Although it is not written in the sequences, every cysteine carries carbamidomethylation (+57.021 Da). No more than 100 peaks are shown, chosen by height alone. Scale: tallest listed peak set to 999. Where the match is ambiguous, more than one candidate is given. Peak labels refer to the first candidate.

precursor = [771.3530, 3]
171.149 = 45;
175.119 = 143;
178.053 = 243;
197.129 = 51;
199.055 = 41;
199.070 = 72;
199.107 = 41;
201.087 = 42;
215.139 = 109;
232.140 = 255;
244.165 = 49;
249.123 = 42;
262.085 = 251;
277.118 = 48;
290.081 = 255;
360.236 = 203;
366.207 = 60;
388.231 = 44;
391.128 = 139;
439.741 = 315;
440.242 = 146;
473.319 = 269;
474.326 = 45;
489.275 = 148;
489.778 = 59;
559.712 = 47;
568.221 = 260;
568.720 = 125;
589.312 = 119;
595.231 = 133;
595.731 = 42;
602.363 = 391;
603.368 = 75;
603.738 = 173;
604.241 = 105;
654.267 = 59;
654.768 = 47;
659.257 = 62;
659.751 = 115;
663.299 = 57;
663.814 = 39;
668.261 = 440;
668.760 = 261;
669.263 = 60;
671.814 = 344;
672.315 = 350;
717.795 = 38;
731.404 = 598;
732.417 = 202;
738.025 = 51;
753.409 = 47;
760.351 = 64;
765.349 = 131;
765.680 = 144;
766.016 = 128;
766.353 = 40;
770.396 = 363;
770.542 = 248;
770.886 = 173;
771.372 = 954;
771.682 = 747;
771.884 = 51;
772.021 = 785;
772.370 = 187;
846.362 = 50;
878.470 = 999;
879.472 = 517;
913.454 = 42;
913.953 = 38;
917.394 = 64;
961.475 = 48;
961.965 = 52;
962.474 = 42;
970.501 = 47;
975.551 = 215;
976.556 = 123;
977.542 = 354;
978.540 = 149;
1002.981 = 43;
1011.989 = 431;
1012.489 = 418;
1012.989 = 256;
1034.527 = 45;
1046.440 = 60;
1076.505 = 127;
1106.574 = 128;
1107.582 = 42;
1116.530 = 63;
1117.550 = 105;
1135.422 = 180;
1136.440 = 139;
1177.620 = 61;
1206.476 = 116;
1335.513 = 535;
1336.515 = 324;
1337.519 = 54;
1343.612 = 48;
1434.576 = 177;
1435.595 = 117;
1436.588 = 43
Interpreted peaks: 175.119 y1, 201.087 AE internal, 232.140 y2, 249.123 FE-CO internal, 262.085 a2, 277.118 FE internal, 290.081 b2, 360.236 y3, 366.207 y6++, 391.128 b3, 439.741 y7++, 440.242 y7++ isotope, 473.319 y4, 474.326 y4 isotope, 489.275 y8++, 489.778 y8++ isotope, 559.712 b9-NH3++, 568.221 b9++, 568.720 b9++ isotope, 589.312 y10++, 595.231 b10-NH3++, 595.731 b10-NH3++ isotope, 602.363 y5, 603.368 y5 isotope, 603.738 b10++, 604.241 b10++ isotope, 659.257 b11-H2O++, 659.751 b11-NH3++, 668.261 b11++, 668.760 b11++ isotope, 669.263 b11++ 2nd isotope, 717.795 b12++, 731.404 y6, 765.349 prec-H2O+++, 765.680 prec-H2O+++ isotope, 766.016 prec-H2O+++ 2nd isotope, 766.353 prec-H2O+++ 3rd isotope, 878.470 y7, 879.472 y7 isotope, 961.475 y16++, 977.542 y8, 978.540 y8 isotope, 1002.981 y17-H2O++, 1011.989 y17++, 1012.489 y17++ isotope, 1012.989 y17++ 2nd isotope, 1076.505 y18++, 1106.574 y9, 1107.582 y9 isotope, 1135.422 b9, 1177.620 y10, 1206.476 b10, 1335.513 b11, 1336.515 b11 isotope, 1337.519 b11 2nd isotope, 1434.576 b12
Best hit: CETNTREEDAEVFEELKGR, 99%
Chemical formula: C94H150N28O38S | Monoisotopic mass: 2311.0387 Da | Error: -0.6 ppm | Explained intensity: 62% | Bonds covered: 13 of 18 | Species: Nematostella vectensis | Neutral mass: 2311.037 Da | Residues whose order the peaks leave open: N4-D9

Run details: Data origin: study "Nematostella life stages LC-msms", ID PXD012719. Organism: Nematostella vectensis. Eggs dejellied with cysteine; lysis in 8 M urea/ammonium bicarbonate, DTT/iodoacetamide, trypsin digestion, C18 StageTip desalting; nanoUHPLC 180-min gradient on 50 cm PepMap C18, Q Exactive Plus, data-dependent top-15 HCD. The sample was digested using trypsin. Fragment ions were generated by HCD.